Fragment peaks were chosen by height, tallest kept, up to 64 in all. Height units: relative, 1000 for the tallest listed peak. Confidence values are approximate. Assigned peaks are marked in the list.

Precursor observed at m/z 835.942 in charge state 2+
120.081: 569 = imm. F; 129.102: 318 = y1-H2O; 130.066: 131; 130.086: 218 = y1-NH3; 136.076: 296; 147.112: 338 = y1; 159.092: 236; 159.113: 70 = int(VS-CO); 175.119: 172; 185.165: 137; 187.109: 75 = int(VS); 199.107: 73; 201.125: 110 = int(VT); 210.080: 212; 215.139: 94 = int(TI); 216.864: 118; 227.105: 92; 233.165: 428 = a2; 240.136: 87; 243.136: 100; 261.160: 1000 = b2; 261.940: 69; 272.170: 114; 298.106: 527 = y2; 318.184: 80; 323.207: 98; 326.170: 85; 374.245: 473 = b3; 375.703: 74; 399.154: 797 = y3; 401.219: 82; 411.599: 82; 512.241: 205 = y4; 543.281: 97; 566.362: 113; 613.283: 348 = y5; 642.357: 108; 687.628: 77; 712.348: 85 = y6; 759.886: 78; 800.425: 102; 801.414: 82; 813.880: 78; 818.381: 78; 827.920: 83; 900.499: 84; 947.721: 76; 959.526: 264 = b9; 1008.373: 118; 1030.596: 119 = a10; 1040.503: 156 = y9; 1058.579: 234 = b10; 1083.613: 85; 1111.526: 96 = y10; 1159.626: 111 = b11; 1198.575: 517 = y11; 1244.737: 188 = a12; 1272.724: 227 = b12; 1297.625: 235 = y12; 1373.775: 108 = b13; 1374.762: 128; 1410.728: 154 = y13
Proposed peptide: FLLVSAGDRVTITC(+47.98)K 0.90
Modified residues: trioxidation on C14; Chemical formula: C72H123N19O24S; Calculated monoisotopic mass: 1669.8709 Da

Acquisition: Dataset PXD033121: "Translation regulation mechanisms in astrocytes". Sample: Mus musculus. Peptides were generated by digestion with trypsin. Spectra were acquired by HCD fragmentation; the instrument was Q Exactive HF.